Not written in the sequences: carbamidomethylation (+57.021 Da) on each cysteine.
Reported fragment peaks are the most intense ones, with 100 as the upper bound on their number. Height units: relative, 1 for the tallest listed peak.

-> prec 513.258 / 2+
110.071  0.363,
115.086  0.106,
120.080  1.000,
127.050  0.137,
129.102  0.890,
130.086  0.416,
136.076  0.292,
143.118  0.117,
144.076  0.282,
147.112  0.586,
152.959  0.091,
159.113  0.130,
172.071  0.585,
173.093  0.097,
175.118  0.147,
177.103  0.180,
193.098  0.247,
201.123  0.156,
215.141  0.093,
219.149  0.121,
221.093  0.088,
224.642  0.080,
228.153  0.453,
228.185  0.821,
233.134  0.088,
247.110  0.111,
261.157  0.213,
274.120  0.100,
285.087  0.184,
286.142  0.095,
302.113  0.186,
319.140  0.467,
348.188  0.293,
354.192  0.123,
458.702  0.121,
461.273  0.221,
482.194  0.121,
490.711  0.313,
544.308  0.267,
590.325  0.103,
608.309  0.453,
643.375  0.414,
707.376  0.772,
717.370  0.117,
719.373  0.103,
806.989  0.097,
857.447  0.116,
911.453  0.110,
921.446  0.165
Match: NGFVM[Oxidation]LSNK
Confidence in the match: very strong
Mods: oxidation on M5
Molecular formula: C44H72N12O14S
Calculated monoisotopic mass: 1024.5012 Da
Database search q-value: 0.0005
Protein's organism: Homo sapiens
Neutral mass: 1024.501 Da
Order taken from the database: none
Ions assigned: 147.112 = y1 +K | 261.157 = y2 +N | 348.188 = y3 +S | 461.273 = y4 +L | 608.309 = y5 +M[Oxidation] | 707.376 = y6 +V | 354.192 = y6++ | 911.453 = y8 +GF | 172.071 = b2 +NG | 319.140 = b3 +F | 129.102 = y1-H2O | 130.086 = y1-NH3 | 544.308 = y5-CH4SO | 643.375 = y6-CH4SO | 302.113 = b3-NH3 | 144.076 = a2 | 201.123 = LS internal | 247.110 = VM[Oxidation] internal | 120.080 = immonium F

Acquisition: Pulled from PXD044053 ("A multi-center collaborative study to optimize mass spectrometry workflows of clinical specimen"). Material from Homo sapiens was analysed. Protein digestion was performed with trypsin. Fragment ions were generated by HCD.